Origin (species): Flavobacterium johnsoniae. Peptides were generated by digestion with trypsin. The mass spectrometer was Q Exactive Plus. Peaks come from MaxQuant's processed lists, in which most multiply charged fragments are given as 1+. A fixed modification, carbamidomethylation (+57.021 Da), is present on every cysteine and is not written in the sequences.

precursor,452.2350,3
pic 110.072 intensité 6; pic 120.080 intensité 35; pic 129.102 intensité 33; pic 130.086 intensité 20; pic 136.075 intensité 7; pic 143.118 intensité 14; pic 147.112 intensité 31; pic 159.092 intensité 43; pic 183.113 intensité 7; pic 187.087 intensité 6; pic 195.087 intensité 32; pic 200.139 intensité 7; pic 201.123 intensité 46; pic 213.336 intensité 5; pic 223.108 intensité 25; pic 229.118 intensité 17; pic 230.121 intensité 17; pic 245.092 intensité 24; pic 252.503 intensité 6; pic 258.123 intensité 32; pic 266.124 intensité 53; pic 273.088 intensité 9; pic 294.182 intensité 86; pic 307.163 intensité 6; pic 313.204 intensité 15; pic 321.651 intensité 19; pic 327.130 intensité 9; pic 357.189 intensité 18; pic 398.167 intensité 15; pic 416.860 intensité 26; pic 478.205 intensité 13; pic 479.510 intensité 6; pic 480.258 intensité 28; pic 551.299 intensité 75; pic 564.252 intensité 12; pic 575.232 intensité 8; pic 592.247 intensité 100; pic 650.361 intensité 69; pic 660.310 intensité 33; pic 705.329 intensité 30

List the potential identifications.
GHAPDNIVAWFK - firm, 99%

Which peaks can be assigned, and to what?
imm(H) 110.07, imm(F) 120.08, y1-H2O 129.10, y1-NH3 130.09, y1 147.11, imm(W) 159.09, b2 195.09, internal-AW 258.12, b3 266.12, y2 294.18, internal-PDN 327.13, internal-VAW 357.19, internal-APDN 398.17, b5 478.21, y3 480.26, y4 551.30, a6 564.25, b6 592.25, y5 650.36, b7 705.33

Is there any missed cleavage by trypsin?
No site was missed.

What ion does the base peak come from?
The ion b6 gives the peak at m/z 592.247; it corresponds to the first 6 residues (GHAPDN), charge 1+.

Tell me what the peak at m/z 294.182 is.
For m/z 294.182, the assignment is y2: the last 2 residues (FK), charge 1+.